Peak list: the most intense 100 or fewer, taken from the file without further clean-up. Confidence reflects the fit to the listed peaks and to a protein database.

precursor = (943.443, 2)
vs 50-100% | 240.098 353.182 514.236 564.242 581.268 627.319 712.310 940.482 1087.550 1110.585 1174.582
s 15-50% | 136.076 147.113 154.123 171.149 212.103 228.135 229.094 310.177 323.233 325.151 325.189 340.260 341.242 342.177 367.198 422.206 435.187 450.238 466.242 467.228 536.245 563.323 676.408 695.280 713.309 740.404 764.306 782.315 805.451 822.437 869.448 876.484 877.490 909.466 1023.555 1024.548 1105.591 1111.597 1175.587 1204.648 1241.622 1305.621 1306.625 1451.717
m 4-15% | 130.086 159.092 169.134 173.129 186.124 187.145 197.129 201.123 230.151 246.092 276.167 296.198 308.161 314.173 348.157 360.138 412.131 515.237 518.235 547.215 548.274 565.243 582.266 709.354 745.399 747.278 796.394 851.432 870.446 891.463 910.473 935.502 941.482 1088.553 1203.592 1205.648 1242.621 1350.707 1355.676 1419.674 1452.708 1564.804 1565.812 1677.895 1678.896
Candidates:
1. [Gln->pyro-Glu]-QQLNNMSFAEIIM[Oxidation]GYK - high
Share of listed intensity explained: 71%; Organism: Homo sapiens; Residues the ladder does not order: Q1-Q2
Annotation: 130.086 [y1-NH3]; 136.076 [imm(Y)]; 147.113 [y1]; 212.103 [a2]; 228.135 [internal LN]; 229.094 [internal NN]; 240.098 [b2]; 246.092 [internal NM]; 310.177 [y2]; 314.173 [internal AEI]; 325.189 [a3]; 342.177 [internal LNN]; 348.157 [internal FAE]; 353.182 [b3]; 360.138 [internal NNM]; 367.198 [y3]; 435.187 [internal SFAE]; 450.238 [y4-CH4SO]; 467.228 [b4]; 514.236 [y4]; 515.237 [y4 isotope]; 563.323 [y5-CH4SO]; 564.242 [b5-NH3]; 565.243 [b5-NH3 isotope]; 581.268 [b5]; 582.266 [b5 isotope]; 627.319 [y5]; 676.408 [y6-CH4SO]; 695.280 [b6-NH3]; 712.310 [b6]; 713.309 [b6 isotope]; 740.404 [y6]; 782.315 [b7-NH3]; 805.451 [y7-CH4SO]; 851.432 [y7-H2O]; 869.448 [y7]; 870.446 [y7 isotope]; 876.484 [y8-CH4SO]; 877.490 [y8-CH4SO isotope]; 940.482 [y8]; 941.482 [y8 isotope]; 1023.555 [y9-CH4SO]; 1024.548 [y9-CH4SO isotope]; 1087.550 [y9]; 1088.553 [y9 isotope]; 1110.585 [y10-CH4SO]; 1111.597 [y10-CH4SO isotope]; 1174.582 [y10]; 1175.587 [y10 isotope]; 1241.622 [y11-CH4SO]; 1242.621 [y11-CH4SO isotope]; 1305.621 [y11]; 1306.625 [y11 isotope]; 1355.676 [y12-CH4SO]; 1419.674 [y12]

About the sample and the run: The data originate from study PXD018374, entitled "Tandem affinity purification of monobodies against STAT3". organism=Homo sapiens. Spectrometer: Q Exactive.